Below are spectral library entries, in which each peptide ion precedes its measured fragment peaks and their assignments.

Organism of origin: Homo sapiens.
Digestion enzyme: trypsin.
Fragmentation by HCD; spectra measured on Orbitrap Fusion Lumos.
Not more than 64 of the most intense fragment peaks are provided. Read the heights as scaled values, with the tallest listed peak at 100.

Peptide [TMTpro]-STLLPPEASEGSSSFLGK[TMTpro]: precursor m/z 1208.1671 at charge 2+
#1 [149.4341,5%]
#2 [149.4438,5%]
#3 [149.4536,4%]
#4 [149.4587,6%]
#5 [149.4634,4%]
#6 [149.4684,7%]
#7 [149.4734,4%]
#8 [149.4781,8%]
#9 [149.4832,7%]
#10 [149.4878,8%]
#11 [149.4930,11%]
#12 [149.4978,8%]
#13 [149.5027,13%]
#14 [149.5077,8%]
#15 [149.5123,16%]
#16 [149.5175,20%]
#17 [149.5223,24%]
#18 [149.5275,39%]
#19 [149.5325,27%]
#20 [149.5374,64%]
#21 [149.5430,100%]
#22 [149.5486,64%]
#23 [149.5534,29%]
#24 [149.5585,40%]
#25 [149.5637,25%]
#26 [149.5685,21%]
#27 [149.5737,17%]
#28 [149.5784,9%]
#29 [149.5833,13%]
#30 [149.5882,8%]
#31 [149.5931,11%]
#32 [149.5982,8%]
#33 [149.6028,8%]
#34 [149.6080,8%]
#35 [149.6127,5%]
#36 [149.6176,8%]
#37 [149.6226,4%]
#38 [149.6274,7%]
#39 [149.6326,5%]
#40 [149.6371,5%]
#41 [149.6423,5%]
#42 [149.6520,5%]
#43 [149.6617,4%]
#44 [149.6863,4%]
#45 [178.3962,7%]
#46 [178.4090,66%]
#47 [178.4234,5%]
#48 [392.2464,6%] b1
#49 [451.3200,5%] y1
#50 [493.2941,11%] b2
#51 [508.3416,11%] y2
#52 [578.3833,7%] a3
#53 [606.3786,35%] b3
#54 [621.4266,5%] y3
#55 [691.4674,8%] a4
#56 [719.4627,55%] b4
#57 [848.9407,6%] y14^2
#58 [849.4413,15%]
#59 [1086.6123,5%] y8
#60 [1302.6875,4%] y10
#61 [1303.6912,5%] y10 13C
#62 [1600.8258,6%]
#63 [1696.8721,24%] y14
#64 [1697.8760,52%]
Estimated confidence: 0.99

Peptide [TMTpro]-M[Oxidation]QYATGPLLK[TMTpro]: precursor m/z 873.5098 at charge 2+
#1 [173.1494,2%]
#2 [178.4001,3%]
#3 [178.4039,30%]
#4 [178.4104,100%]
#5 [230.1698,7%]
#6 [233.1799,2%]
#7 [278.2718,2%]
#8 [292.6594,2%]
#9 [305.2146,4%] tag ion
#10 [388.2512,5%]
#11 [451.3205,16%] y1
#12 [452.2502,4%] b1
#13 [488.3154,2%]
#14 [516.3105,3%] b2-64
#15 [564.4036,5%] y2
#16 [584.1962,2%]
#17 [625.3660,3%]
#18 [636.3402,2%]
#19 [638.8275,2%]
#20 [639.4418,2%]
#21 [677.4879,2%] y3
#22 [679.3741,5%] b3-64
#23 [691.1529,2%]
#24 [722.4230,2%]
#25 [743.3722,5%] b3
#26 [748.6389,2%]
#27 [750.4100,7%] b4-64
#28 [774.5405,10%] y4
#29 [798.9832,4%]
#30 [814.4081,4%] b4
#31 [831.5623,17%] y5
#32 [832.5032,3%]
#33 [841.5105,63%] precursor-64^2
#34 [851.4581,4%] b5-64
#35 [864.5057,3%] precursor-18^2
#36 [866.0012,2%]
#37 [908.4773,4%] b6-64
#38 [915.4571,4%] b5
#39 [929.6147,2%]
#40 [932.6102,12%] y6
#41 [972.4785,4%] b6
#42 [1003.6478,8%] y7
#43 [1118.6161,4%] b8-64
#44 [1166.7092,4%] y8
#45 [1182.6168,3%] b8
#46 [1203.6863,2%]
#47 [1206.9573,2%]
#48 [1231.7037,5%] b9-64
#49 [1277.7460,3%] y9-17
#50 [1294.7712,3%] y9
#51 [1295.6989,4%] b9
#52 [1452.8467,3%]
#53 [1509.8807,3%]
#54 [1519.8875,4%]
#55 [1520.8815,8%]
#56 [1521.8762,14%]
#57 [1524.8916,7%]
#58 [1525.8894,11%]
#59 [1526.8929,12%]
#60 [1584.8799,2%]
#61 [1585.8771,7%]
#62 [1588.8817,3%]
#63 [1589.8804,3%]
#64 [1590.8906,5%]
Estimated confidence: 0.99

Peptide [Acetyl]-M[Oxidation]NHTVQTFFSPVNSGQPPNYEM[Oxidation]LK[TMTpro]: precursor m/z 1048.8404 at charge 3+
#1 [120.0806,7%] Imm-F
#2 [169.1332,7%]
#3 [178.4066,37%]
#4 [178.4131,6%]
#5 [202.0817,7%] internal NS
#6 [212.1025,6%] internal PN
#7 [309.1552,7%] internal PPN
#8 [311.1709,9%] internal PVN
#9 [398.2029,6%] internal SPVN
#10 [441.1547,9%] b3
#11 [444.2236,5%]
#12 [451.3200,24%] y1
#13 [472.2189,5%] internal PPNY
#14 [472.2509,7%]
#15 [478.2041,6%] b4-64
#16 [524.1916,4%] b4-18
#17 [542.2023,13%] b4
#18 [564.4039,15%] y2
#19 [566.2568,4%]
#20 [575.8253,5%] y7-64^2
#21 [577.2729,5%] b5-64
#22 [583.2831,9%] internal PVNSGQ
#23 [601.2610,8%] internal PPNYE
#24 [607.8241,9%] y7^2
#25 [623.2602,12%] b5-18
#26 [624.3514,70%] y8-64^2
#27 [641.2707,15%] b5
#28 [647.4413,12%] y3-64
#29 [647.8415,5%] y8-17^2
#30 [655.8488,4%]
#31 [656.3506,100%] y8^2
#32 [670.3152,4%]
#33 [705.3310,7%] b6-64
#34 [711.4396,10%] y3
#35 [769.3289,15%] b6
#36 [776.4836,9%] y4-64
#37 [788.3684,4%]
#38 [840.4818,8%] y4
#39 [852.3666,12%] b7-18
#40 [870.3768,10%] b7
#41 [935.4363,5%]
#42 [939.5475,6%] y5-64
#43 [999.4345,11%] b8-18
#44 [1003.5454,6%] y5
#45 [1017.4449,11%] b8
#46 [1053.5900,5%] y6-64
#47 [1087.5586,5%]
#48 [1093.5773,5%]
#49 [1100.5154,6%] b9-64
#50 [1150.6423,10%] y7-64
#51 [1157.5752,4%]
#52 [1164.5135,15%] b9
#53 [1169.5353,7%]
#54 [1187.5463,5%] b10-64
#55 [1214.6407,13%] y7
#56 [1233.5350,17%] b10-18
#57 [1247.6963,34%] y8-64
#58 [1251.5458,15%] b10
#59 [1311.6934,43%] y8
#60 [1447.6675,4%] b12
#61 [1448.6692,5%] b12 13C
#62 [1769.8201,5%] b16-64
#63 [1770.8229,7%] b16-64 13C
#64 [1833.8213,8%] b16
Estimated confidence: 0.99